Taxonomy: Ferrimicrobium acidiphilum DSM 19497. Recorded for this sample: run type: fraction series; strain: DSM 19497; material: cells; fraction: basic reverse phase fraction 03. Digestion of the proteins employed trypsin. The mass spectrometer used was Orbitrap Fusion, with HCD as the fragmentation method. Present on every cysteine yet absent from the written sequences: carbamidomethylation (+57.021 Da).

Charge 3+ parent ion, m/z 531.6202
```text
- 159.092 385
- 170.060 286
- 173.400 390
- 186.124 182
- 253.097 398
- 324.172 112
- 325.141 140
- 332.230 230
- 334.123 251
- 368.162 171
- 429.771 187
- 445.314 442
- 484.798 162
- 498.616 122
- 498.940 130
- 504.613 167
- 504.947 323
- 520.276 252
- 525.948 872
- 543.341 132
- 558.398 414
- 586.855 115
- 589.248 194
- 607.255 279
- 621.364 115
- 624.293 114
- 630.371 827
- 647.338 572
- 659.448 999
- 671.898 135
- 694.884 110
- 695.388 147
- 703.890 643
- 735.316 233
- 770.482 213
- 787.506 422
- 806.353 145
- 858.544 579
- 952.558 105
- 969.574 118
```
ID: WM[+15.9949]SSVQAQTILGKK, near certain
Chemical formula: C70H117N19O21S; Error: -0.3 ppm; Explained intensity: 71%; Bonds covered: 11 of 13; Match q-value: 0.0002; Protein: Putative ABC transporter-binding protein (FEAC_27220, A0A0D8FQH5); Organism: Ferrimicrobium acidiphilum; Order not shown by the fragments: G12-K14
Peaks accounted for: 159.092 imm(W) | 186.124 internal GK | 332.230 y3 | 334.123 b2 | 429.771 y8^2+ | 445.314 y4 | 484.798 y9-H2O^2+ | 525.948 precursor-NH3^3+ | 543.341 y10^2+ | 558.398 y5 | 586.855 y11^2+ | 589.248 b5-H2O | 607.255 b5 | 621.364 y12-H2O^2+ | 630.371 y12^2+ | 659.448 y6 | 694.884 y13-H2O^2+ | 695.388 y13-H2O^2+ 13C | 703.890 y13^2+ | 735.316 b6 | 770.482 y7-NH3 | 787.506 y7 | 806.353 b7 | 858.544 y8 | 969.574 y9-NH3